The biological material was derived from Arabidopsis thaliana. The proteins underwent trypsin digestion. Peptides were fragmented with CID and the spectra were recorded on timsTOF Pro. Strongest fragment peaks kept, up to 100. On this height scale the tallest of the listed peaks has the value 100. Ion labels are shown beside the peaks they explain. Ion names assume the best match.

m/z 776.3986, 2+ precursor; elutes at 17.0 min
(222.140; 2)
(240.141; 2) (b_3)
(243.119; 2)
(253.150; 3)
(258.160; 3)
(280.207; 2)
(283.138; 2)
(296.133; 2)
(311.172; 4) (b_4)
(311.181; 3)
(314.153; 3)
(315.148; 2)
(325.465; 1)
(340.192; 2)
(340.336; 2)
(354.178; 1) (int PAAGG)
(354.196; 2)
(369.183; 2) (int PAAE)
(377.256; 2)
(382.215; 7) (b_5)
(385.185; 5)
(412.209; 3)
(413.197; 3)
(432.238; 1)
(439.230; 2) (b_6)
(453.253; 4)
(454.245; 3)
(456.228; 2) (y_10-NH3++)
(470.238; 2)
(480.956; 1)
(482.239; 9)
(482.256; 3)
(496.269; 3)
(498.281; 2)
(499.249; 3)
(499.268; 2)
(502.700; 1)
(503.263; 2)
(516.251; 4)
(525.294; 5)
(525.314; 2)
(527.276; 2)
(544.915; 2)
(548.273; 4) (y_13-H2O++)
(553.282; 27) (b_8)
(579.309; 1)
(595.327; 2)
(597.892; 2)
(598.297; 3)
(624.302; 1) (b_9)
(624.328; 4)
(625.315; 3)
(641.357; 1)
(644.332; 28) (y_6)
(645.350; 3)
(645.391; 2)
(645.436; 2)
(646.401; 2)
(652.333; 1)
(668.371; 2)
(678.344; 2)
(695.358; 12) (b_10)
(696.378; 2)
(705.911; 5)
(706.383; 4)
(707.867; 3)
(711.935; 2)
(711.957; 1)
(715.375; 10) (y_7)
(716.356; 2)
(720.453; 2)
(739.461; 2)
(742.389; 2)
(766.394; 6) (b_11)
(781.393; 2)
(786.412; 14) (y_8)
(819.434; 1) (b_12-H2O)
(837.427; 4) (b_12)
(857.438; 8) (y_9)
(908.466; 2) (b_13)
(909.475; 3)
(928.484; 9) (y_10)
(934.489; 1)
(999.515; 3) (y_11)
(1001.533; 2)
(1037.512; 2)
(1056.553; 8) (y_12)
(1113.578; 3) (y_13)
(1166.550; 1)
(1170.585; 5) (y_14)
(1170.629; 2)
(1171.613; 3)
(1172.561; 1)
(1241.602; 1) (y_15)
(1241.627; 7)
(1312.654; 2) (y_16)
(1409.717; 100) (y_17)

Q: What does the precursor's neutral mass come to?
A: A neutral mass of 1550.783 Da follows from (m/z − 1.00728) × 2.

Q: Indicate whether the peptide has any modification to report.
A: None.

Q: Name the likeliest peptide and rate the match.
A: AAPAAGGGAAAAAPAAEEK
Conf.: almost certain, 99%
Also possible: none found

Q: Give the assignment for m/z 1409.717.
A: Assignment for m/z 1409.717: y_17, i.e. the last 17 residues (PAAGGGAAAAAPAAEEK), charge 1+.